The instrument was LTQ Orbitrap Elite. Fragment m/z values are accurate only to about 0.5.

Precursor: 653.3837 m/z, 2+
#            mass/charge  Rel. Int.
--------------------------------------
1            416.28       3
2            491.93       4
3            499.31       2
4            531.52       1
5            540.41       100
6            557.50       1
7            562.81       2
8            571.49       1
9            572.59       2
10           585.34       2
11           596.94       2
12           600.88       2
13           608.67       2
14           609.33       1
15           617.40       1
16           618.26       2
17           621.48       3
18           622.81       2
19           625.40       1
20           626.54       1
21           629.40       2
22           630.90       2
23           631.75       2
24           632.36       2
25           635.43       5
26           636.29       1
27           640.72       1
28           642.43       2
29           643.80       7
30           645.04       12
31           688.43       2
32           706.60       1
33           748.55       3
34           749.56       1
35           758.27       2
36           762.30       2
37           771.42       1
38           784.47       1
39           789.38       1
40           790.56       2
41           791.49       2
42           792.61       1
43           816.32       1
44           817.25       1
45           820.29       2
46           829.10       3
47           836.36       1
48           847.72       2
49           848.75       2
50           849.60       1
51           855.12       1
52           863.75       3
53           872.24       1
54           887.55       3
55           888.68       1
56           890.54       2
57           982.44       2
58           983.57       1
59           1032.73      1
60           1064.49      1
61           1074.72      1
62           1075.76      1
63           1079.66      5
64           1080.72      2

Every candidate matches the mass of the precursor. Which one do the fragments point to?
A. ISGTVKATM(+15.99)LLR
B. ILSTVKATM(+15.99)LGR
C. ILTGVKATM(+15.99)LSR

B, namely ILSTVKATM(+15.99)LGR. Count the b and y ions that match: 3 for A, 7 for B and 4 for C.

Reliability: 95%
Peaks accounted for: 1079.66 y10, 540.41 y10^2, 596.94 y11^2 +L, 1080.72 y10 M+1